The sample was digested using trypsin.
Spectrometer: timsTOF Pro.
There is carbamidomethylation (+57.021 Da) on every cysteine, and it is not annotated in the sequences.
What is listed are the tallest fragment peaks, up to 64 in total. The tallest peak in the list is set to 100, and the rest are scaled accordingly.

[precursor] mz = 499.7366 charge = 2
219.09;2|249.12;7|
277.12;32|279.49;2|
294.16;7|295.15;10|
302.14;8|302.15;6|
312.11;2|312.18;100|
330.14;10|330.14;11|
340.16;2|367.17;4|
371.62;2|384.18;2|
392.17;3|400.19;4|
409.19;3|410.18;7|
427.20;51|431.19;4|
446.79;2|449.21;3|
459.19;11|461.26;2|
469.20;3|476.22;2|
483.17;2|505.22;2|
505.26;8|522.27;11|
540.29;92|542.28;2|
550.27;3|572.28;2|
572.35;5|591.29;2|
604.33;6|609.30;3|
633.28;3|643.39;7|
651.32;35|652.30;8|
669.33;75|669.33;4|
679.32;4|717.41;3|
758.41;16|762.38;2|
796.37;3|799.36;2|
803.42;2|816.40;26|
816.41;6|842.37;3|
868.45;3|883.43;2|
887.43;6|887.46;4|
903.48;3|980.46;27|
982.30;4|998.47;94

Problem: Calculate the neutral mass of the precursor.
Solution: Neutral mass = 2 × (m/z − 1.00728) = 997.459 Da.

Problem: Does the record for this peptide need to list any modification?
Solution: Yes. On the peptide: cyclisation to pyroglutamate on the N-terminus.

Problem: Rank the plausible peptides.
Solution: [Glu->pyro-Glu]-EAFELDHR, probability 0.90

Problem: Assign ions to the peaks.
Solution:
* 312.18 = y2
* 427.20 = y3
* 540.29 = y4
* 669.33 = y5
* 816.40 = y6
* 887.43 = y7
* 330.14 = b3
* 459.19 = b4
* 572.28 = b5
* 295.15 = y2-NH3
* 409.19 = y3-H2O
* 410.18 = y3-NH3
* 651.32 = y5-H2O
* 652.30 = y5-NH3
* 799.36 = y6-NH3
* 302.15 = a3
* 431.19 = a4
* 998.47 = prec
* 249.12 = int. FE-CO
* 277.12 = int. FE
* 505.22 = int. FELD

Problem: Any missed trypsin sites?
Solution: Zero missed sites.